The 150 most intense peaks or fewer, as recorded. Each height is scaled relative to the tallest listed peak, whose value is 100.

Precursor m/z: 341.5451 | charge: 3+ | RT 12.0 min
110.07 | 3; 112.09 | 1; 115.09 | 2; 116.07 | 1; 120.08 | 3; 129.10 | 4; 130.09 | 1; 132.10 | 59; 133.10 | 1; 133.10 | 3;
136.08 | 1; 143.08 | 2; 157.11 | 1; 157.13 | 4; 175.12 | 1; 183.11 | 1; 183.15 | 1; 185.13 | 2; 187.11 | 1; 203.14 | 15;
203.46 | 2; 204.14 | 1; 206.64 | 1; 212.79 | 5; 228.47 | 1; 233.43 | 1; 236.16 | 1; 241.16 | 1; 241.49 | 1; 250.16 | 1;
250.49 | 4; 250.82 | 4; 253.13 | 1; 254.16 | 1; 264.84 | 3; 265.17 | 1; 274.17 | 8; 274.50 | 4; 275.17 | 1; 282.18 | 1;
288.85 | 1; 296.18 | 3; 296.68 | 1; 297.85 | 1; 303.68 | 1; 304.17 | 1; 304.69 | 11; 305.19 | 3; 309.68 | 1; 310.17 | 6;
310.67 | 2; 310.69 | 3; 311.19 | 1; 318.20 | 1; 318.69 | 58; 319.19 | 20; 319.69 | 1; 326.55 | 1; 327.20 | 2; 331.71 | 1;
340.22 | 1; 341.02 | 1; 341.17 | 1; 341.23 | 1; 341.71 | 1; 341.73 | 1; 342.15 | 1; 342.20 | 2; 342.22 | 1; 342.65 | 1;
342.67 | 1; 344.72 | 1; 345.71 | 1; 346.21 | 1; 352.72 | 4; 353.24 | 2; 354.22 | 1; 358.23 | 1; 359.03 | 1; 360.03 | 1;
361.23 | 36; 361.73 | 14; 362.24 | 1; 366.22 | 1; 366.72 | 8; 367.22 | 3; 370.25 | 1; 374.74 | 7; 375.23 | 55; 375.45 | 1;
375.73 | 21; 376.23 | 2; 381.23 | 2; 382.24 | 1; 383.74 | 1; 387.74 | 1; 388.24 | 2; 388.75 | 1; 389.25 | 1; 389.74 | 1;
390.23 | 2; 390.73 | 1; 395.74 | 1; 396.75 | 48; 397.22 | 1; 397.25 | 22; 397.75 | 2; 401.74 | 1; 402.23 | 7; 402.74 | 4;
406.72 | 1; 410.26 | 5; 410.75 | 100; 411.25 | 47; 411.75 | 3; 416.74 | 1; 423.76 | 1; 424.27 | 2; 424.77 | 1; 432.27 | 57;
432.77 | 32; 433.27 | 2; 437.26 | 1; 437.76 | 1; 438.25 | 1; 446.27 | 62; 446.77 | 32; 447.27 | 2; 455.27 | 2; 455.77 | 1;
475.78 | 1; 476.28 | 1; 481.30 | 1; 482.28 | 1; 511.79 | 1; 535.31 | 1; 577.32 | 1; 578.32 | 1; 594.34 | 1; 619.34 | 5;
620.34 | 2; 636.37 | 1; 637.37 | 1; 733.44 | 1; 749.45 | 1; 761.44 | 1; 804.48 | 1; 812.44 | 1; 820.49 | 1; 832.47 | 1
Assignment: RVRSHLAAL, secure
Modifications: none
Chemical formula: C44H79N17O11
Monoisotopic mass: 1021.6145 Da
Error: -1.0 ppm
Explained intensity: 60%
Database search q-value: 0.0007
Observed mass: 1021.613 Da
Residues the ladder does not order: R1-R3
Marked peaks:
  110.07 imm H
  112.09 imm R-17
  115.09 internal-AA-28
  120.08 b2-17^2
  132.10 y1
  133.10 y1 M+1
  143.08 internal-AA
  185.13 y2-18
  203.14 y2
  204.14 y2 M+1
  206.64 b3^2
  250.16 b4^2
  309.68 b5-18^2
  310.17 b5-17^2
  310.67 b5-17^2 M+1
  318.69 b5^2
  319.19 b5^2 M+1
  319.69 b5^2 M+2
  366.22 b6-18^2
  366.72 b6-17^2
  367.22 b6-17^2 M+1
  375.23 b6^2
  375.73 b6^2 M+1
  376.23 b6^2 M+2
  401.74 b7-18^2
  402.23 b7-17^2
  402.74 b7-17^2 M+1
  410.75 b7^2
  411.25 b7^2 M+1
  411.75 b7^2 M+2
  437.26 b8-18^2
  437.76 b8-17^2
  446.27 b8^2
  446.77 b8^2 M+1
  447.27 b8^2 M+2
  481.30 b4-18
  482.28 b4-17
  619.34 b5-17
  620.34 b5-17 M+1
  636.37 b5
  637.37 b5 M+1
  749.45 b6
  820.49 b7

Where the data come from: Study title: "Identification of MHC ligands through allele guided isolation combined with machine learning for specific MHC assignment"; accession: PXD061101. Source organism: Homo sapiens. W6/32 immunoprecipitation of MHC class I from CHAPS lysates, TFA elution, split onto C18 Sep-Pak with 5/20/35/50% ACN or sequential elution, C18 desalting; nanoLC (EASY-nLC 1200, C18-AQ, 44 min) on Orbitrap Exploris 480 / Q Exactive, DDA. Recorded for this sample: strain: LP-1; material: cell line MHC class I immunopeptides; extract: 50% acetonitrile C18 elution. Protease: none. The data were collected using HCD fragmentation.